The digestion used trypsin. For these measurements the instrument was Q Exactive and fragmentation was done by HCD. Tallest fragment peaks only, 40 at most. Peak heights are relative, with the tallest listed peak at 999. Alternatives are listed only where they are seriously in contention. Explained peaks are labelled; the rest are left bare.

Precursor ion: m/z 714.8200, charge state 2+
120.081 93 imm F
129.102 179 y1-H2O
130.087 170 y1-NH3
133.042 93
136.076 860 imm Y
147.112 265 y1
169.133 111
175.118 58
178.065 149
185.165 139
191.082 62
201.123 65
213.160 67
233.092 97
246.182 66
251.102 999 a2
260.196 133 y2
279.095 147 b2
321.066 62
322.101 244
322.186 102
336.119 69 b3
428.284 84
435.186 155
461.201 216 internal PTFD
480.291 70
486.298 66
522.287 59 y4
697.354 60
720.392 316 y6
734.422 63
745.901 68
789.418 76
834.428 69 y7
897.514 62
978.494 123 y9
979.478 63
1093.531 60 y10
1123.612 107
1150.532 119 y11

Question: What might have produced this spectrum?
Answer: DYGDGSNPTFDIK
Match confidence: good

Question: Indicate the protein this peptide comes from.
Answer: Translation machinery-associated protein 46 (TMA46, Q12000), residues 325 to 337.